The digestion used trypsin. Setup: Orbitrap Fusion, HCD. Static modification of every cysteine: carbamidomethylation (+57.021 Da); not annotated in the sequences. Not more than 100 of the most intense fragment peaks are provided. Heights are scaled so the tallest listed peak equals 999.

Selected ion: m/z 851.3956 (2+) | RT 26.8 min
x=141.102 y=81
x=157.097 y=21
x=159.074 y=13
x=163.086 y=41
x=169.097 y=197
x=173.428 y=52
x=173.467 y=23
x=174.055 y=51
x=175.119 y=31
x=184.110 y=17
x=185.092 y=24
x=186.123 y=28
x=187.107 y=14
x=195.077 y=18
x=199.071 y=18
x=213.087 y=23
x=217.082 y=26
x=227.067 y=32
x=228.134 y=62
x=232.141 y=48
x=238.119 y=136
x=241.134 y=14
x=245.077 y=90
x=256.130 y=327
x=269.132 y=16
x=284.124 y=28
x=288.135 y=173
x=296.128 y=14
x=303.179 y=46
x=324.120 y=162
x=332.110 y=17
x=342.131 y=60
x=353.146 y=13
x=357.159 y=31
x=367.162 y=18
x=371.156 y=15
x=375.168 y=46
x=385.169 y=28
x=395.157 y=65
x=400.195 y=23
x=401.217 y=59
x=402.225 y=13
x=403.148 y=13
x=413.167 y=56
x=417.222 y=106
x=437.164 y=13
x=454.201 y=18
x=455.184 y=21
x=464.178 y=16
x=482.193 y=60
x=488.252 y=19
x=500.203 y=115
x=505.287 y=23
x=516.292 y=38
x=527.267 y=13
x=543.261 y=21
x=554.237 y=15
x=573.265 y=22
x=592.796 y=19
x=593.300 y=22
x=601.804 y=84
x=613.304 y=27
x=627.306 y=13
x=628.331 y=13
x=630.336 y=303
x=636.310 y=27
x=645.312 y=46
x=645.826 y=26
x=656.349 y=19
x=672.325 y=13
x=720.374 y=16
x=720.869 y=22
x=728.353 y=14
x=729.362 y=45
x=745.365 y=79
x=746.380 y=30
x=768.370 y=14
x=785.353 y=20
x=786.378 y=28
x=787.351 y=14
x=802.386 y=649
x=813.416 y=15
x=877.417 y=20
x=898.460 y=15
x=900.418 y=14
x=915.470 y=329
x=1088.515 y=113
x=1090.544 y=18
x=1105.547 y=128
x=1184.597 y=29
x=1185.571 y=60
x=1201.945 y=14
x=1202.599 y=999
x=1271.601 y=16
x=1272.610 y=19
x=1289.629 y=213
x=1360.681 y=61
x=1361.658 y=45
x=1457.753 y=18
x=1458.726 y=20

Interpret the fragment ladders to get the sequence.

The uncharged mass of the precursor at m/z 851.3956 (2+) is 1700.777 Da.

Reading from the C-terminal end, the y series starts at water plus a proton (19.018):
y1 175.119: +156.101 = R
y2 232.141: +57.022 = G
y3 303.179: +71.038 = A
y4 417.222: +114.043 = N
y5 516.292: +99.070 = V
y6 630.336: +114.044 = N
y7 745.365: +115.029 = D
y8 802.386: +57.021 = G
y9 915.470: +113.084 = L/I
y10 1105.547: +190.077 = W(+3.99)
y11 1202.599: +97.052 = P
y12 1289.629: +87.030 = S
y13 1360.681: +71.052 = A
How far from the last y ion to MH+? 341.10 = a gap, left open

From a start of one proton (1.007), the b ions read from the N-terminal end:
b2 245.077: +244.070 = tentatively D + E, or M(+15.99) + P, order unknown
b3 342.131: +97.054 = P
b4 413.167: +71.036 = A
b5 500.203: +87.036 = S
b ion 900.418: +400.215 = a gap, left open

Putting the steps together: <gap 244.070>PASPW(+3.99)LGDNVNAGR. This is not a full sequence. L is written for L/I.

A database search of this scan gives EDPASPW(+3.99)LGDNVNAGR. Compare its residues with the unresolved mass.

ED weighs 244.070, for the gap of 244.070.
The peptide's calculated mass is 1700.775 Da.

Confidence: good, 90%
Peak annotations:
y1: 175.119
y2: 232.141
y3: 303.179
y4: 417.222
y5: 516.292
y6: 630.336
y7: 745.365
y8: 802.386
y9: 915.470
y10: 1105.547
y11: 1202.599
y11²⁺: 601.804
y12: 1289.629
y12²⁺: 645.312
y13: 1360.681
y14²⁺: 729.362
b2: 245.077
b3: 342.131
b4: 413.167
b5: 500.203
b8: 900.418
y4-NH3: 400.195
y6-NH3: 613.304
y8-NH3: 785.353
y10-NH3: 1088.515
y11-H2O: 1184.597
y11-NH3: 1185.571
y11-H2O²⁺: 592.796
y12-NH3: 1272.610
y12-H2O²⁺: 636.310
y13-NH3²⁺: 672.325
b2-H2O: 227.067
b3-H2O: 324.120
b4-H2O: 395.157
b5-H2O: 482.193
a2: 217.082
int(PA-CO): 141.102
int(SP-CO): 157.097
int(PA): 169.097
int(SP): 185.092
int(DP): 213.087
int(PAS-H2O): 238.119
int(PAS): 256.130
int(DPA): 284.124
int(PW(+3.99)): 288.135
int(SPW(+3.99)-H2O): 357.159
int(DPAS): 371.156
int(SPW(+3.99)): 375.168
int(SPW(+3.99)L): 488.252
int(PASPW(+3.99)): 543.261
int(PASPW(+3.99)L): 656.349
y11-H2O²⁺ isotope: 593.300